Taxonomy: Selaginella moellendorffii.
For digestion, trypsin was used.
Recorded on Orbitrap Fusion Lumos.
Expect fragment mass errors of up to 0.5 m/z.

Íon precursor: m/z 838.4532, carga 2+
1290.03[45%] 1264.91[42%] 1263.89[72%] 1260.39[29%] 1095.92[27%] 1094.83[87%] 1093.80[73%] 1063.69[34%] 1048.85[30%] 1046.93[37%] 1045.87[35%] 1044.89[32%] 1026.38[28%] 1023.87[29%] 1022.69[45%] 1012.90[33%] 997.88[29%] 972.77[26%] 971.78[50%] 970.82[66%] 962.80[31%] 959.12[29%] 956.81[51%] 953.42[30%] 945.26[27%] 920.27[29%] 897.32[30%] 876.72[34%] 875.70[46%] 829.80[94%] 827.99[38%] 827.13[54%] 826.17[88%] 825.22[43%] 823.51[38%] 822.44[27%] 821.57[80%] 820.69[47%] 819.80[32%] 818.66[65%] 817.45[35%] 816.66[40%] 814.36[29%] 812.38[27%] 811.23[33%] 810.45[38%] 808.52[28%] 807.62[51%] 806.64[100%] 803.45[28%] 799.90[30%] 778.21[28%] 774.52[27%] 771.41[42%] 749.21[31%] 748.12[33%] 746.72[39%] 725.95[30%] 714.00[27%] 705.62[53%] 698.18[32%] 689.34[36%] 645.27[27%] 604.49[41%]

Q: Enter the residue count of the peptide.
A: 17 residues.

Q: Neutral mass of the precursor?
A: 1674.892 Da [(m/z − 1.00728) × 2].

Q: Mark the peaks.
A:
y6 604.49
y7 705.62
y8 818.66
y9 875.70
y10 1022.69
y11 1093.80
y13 1263.89
y15²⁺ 746.72
precursor-H2O²⁺ 829.80
y8 M+1 819.80
y10 M+1 1023.87
y13 M+1 1264.91

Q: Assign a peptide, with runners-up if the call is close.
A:
- LADIGIAM(+15.99)GITGTEVAK, 99%

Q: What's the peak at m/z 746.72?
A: Assignment for m/z 746.72: y15²⁺, i.e. the last 15 residues (DIGIAMGITGTEVAK), charge 2+.